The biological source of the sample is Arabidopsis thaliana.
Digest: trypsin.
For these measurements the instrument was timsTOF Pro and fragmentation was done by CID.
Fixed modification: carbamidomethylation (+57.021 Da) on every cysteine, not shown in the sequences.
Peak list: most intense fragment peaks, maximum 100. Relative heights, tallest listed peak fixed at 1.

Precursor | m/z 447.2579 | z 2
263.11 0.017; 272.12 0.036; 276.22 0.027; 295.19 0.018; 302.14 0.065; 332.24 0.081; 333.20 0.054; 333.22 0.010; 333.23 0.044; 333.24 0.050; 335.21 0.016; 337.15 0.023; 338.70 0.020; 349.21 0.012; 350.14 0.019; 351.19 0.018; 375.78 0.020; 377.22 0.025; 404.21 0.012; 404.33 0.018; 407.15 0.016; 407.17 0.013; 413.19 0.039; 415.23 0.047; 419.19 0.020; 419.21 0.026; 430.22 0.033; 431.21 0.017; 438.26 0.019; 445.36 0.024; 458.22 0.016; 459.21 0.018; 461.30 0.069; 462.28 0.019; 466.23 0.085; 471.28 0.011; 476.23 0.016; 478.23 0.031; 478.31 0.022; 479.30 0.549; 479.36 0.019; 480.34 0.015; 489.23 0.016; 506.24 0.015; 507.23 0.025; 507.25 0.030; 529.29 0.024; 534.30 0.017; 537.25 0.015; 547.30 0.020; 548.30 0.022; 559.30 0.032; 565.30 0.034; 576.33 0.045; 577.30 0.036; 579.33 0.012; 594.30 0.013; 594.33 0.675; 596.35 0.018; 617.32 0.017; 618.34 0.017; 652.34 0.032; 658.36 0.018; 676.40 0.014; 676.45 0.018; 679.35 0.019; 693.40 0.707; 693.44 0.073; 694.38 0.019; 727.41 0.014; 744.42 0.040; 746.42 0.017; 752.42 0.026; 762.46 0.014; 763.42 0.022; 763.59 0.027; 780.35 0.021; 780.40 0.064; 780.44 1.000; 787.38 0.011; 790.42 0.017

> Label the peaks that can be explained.
  479.30 y4
  594.33 y5 +D
  693.40 y6 +V
  780.44 y7 +S
  415.23 b4
  461.30 y4-H2O
  462.28 y4-NH3
  576.33 y5-H2O
  577.30 y5-NH3
  438.26 parent-H2O++
  263.11 internal DF
  333.20 internal FGK

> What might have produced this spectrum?
- LSVDFGKK (near certain)

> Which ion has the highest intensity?
You are looking at y7 at m/z 780.44, which corresponds to the last 7 residues (SVDFGKK), charge 1+.